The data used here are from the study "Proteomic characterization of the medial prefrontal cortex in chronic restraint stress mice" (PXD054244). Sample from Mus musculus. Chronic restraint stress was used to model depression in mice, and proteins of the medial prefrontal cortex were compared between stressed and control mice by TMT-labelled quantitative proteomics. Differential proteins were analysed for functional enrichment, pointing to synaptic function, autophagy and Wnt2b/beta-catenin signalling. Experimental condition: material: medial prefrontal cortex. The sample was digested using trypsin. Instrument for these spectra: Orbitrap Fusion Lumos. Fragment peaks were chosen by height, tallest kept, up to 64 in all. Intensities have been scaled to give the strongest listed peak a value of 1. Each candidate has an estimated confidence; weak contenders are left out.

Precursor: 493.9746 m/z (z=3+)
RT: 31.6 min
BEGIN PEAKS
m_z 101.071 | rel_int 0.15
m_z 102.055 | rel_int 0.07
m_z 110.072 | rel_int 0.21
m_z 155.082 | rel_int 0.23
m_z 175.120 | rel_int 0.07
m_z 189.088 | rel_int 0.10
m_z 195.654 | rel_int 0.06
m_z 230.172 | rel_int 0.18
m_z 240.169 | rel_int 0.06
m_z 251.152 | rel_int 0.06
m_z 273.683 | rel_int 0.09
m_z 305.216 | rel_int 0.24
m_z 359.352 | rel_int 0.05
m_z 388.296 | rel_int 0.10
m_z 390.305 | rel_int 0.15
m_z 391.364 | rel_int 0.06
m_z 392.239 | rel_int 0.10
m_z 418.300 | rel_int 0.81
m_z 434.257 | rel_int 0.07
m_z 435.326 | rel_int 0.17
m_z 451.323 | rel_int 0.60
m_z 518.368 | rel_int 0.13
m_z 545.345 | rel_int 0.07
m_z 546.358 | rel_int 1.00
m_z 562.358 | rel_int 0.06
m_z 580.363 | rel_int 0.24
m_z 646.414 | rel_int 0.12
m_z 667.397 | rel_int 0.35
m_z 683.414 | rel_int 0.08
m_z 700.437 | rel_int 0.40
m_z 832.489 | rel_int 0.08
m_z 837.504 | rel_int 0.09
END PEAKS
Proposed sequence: (+304.21)-LQPGLSEK(+304.21) (99%)
Theoretical neutral mass: 1478.8954 Da
Mass error: +4.5 ppm
Explained intensity: 74%
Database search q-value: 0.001
Residues whose order the peaks leave open: none
Assignments:
BEGIN PEAKS
m_z 101.071 | rel_int 0.15 | assignment immonium Q
m_z 102.055 | rel_int 0.07 | assignment immonium E
m_z 110.072 | rel_int 0.21 | assignment unassigned
m_z 155.082 | rel_int 0.23 | assignment internal PG
m_z 175.120 | rel_int 0.07 | assignment unassigned
m_z 189.088 | rel_int 0.10 | assignment unassigned
m_z 195.654 | rel_int 0.06 | assignment unassigned
m_z 230.172 | rel_int 0.18 | assignment unassigned
m_z 240.169 | rel_int 0.06 | assignment unassigned
m_z 251.152 | rel_int 0.06 | assignment unassigned
m_z 273.683 | rel_int 0.09 | assignment unassigned
m_z 305.216 | rel_int 0.24 | assignment tag ion
m_z 359.352 | rel_int 0.05 | assignment unassigned
m_z 388.296 | rel_int 0.10 | assignment unassigned
m_z 390.305 | rel_int 0.15 | assignment a1
m_z 391.364 | rel_int 0.06 | assignment unassigned
m_z 392.239 | rel_int 0.10 | assignment unassigned
m_z 418.300 | rel_int 0.81 | assignment b1
m_z 434.257 | rel_int 0.07 | assignment unassigned
m_z 435.326 | rel_int 0.17 | assignment unassigned
m_z 451.323 | rel_int 0.60 | assignment y1
m_z 518.368 | rel_int 0.13 | assignment a2
m_z 545.345 | rel_int 0.07 | assignment unassigned
m_z 546.358 | rel_int 1.00 | assignment b2
m_z 562.358 | rel_int 0.06 | assignment y2-H2O
m_z 580.363 | rel_int 0.24 | assignment y2
m_z 646.414 | rel_int 0.12 | assignment unassigned
m_z 667.397 | rel_int 0.35 | assignment y3
m_z 683.414 | rel_int 0.08 | assignment b4-NH3
m_z 700.437 | rel_int 0.40 | assignment b4
m_z 832.489 | rel_int 0.08 | assignment unassigned
m_z 837.504 | rel_int 0.09 | assignment y5
END PEAKS